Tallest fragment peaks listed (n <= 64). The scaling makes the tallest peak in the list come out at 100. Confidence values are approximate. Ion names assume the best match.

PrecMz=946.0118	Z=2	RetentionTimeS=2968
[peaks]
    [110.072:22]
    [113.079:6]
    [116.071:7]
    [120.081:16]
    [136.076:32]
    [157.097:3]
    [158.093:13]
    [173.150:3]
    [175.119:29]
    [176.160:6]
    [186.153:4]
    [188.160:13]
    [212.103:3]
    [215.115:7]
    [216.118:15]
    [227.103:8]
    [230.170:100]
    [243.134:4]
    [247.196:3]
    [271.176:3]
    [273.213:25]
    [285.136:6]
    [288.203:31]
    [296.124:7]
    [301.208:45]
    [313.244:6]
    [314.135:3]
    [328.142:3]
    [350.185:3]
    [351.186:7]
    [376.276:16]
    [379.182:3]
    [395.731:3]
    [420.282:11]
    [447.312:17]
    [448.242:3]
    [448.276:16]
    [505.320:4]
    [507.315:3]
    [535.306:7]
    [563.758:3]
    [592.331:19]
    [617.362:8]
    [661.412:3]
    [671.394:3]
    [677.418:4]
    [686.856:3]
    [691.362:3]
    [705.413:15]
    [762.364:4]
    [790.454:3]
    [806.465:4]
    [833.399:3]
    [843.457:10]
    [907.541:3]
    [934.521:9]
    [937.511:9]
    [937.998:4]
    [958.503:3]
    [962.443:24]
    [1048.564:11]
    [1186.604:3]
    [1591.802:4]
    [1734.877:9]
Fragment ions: 175.12 y1+ +R | 288.20 y2+ +L | 617.36 y5+ +SIE | 843.46 y7+ +PE | 1186.60 y10+ +TQN | 301.21 b1+ +(+229.16)-A | 448.28 b2+ +F | 535.31 b3+ +S | 592.33 b4+ +G | 705.41 b5+ +L | 806.47 b6+ +T | 934.52 b7+ +Q | 1048.56 b8+ +N | 158.09 y1-NH3+ | 271.18 y2-NH3+ | 273.21 a1+ | 420.28 a2+ | 507.32 a3+ | 677.42 a5+ | 212.10 internal-NP | 227.10 internal-PE | 243.13 internal-IE | 296.12 internal-PES-H2O | 314.14 internal-PES | 120.08 immonium F | 230.17 tag ion
Best candidate: (+229.16)-AFSGLTQNPESIELR, 99%
PTMs: a TMT 6/10/11-plex tag on the N-terminus
Chemical formula: C80[13C]4H136N21[15N]O27
Precursor mass error: +2.1 ppm
Backbone bonds with an ion: 11 of 14
Protein match: Thrombospondin-4 (Thbs4, Q9Z1T2)
Residues: 161-175
Species: Mus musculus
Neutral mass: 1890.009 Da
Stretches of unproven order: P9-E10, S11-E13

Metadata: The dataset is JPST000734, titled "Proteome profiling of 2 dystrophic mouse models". Material from Mus musculus was analysed. Sample conditions: strain: C57BL/6 background; material: tibialis anterior muscle; health: mixed: healthy and Duchenne muscular dystrophy models; time: 80 weeks of age; multiplexed genotypes: wild type, mdx, mdx52 (3 mice each); fraction: IEF fraction 49. Protein digestion was performed with trypsin. Spectra were acquired by HCD fragmentation; the instrument was Q Exactive.